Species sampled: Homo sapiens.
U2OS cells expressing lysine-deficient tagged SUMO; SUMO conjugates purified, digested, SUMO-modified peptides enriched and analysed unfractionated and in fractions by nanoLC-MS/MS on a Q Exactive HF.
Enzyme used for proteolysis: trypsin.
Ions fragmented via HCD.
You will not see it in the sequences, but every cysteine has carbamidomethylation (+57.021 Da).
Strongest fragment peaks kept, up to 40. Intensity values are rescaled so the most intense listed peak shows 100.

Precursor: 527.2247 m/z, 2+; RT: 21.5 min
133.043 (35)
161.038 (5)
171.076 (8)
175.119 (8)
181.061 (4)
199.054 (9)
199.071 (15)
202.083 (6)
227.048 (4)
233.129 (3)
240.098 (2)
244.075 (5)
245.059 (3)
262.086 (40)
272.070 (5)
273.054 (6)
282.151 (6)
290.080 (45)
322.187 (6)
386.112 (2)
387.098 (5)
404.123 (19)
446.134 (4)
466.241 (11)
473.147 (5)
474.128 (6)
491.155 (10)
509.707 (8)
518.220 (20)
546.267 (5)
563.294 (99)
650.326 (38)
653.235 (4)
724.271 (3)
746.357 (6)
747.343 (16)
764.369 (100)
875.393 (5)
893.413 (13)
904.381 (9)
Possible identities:
1. CENSPGSFR, 99%
Mods: only the fixed ones
Molecular formula: C42H64N14O16S
Calculated monoisotopic mass: 1052.4345 Da
Precursor mass error: +0.3 ppm
Intensity explained: 85%
Backbone bonds with an ion: 7 of 8
Neutral mass: 1052.435 Da
Stretches of unproven order: G6-S7
Marked peaks:
133.043 → a1
175.119 → y1
202.083 → int(NS)
262.086 → a2
272.070 → b2-H2O
282.151 → y5++
290.080 → b2
322.187 → y2
386.112 → b3-H2O
387.098 → b3-NH3
404.123 → b3
466.241 → y4
473.147 → b4-H2O
474.128 → b4-NH3
491.155 → b4
518.220 → prec-H2O++
546.267 → y5-NH3
563.294 → y5
650.326 → y6
746.357 → y7-H2O
747.343 → y7-NH3
764.369 → y7
875.393 → y8-H2O
893.413 → y8